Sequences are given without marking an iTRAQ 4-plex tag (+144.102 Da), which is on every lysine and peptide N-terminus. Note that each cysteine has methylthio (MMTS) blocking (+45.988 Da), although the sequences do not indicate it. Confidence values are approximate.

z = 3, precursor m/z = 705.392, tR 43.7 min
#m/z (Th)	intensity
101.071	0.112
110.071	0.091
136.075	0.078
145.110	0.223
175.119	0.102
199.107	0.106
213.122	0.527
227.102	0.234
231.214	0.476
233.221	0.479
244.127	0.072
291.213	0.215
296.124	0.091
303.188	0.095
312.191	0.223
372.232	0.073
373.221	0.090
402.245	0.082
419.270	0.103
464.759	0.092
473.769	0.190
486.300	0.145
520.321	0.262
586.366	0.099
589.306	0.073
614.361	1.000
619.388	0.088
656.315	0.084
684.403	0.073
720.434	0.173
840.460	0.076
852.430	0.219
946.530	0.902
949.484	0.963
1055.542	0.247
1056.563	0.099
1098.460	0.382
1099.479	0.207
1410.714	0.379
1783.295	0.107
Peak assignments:
614.361  b4
946.530  y7
520.321  y3
1055.542  b9
145.110  cleaved tag
291.213  y1
473.769  y7(2+)
720.434  y5
486.300  b3
101.071  imm(Q)
419.270  y2
586.366  a4
464.759  y7-H2O(2+)
373.221  b2
619.388  y4
402.245  y2-NH3
840.460  b6
Best match: VELQPESAGLPETVTQK
Certainty: 99%
PTMs: only the fixed ones
Backbone bonds with an ion: 11 of 16
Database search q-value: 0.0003
Stretches of unproven order: V1-E2, P5-E6, S7-G9, P11-E12

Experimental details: The study covers Triticum aestivum and Triticum turgidum subsp. durum. Recorded for this sample: material: wholemeal flour (grain); extract: total extractable protein (50% 1-propanol, Tris-HCl, DTT), tryptic peptides; itraq mix: control cultivar (114, 116) and ATI-silenced line (115, 117). Cleaved with trypsin. The data come from Q Exactive HF.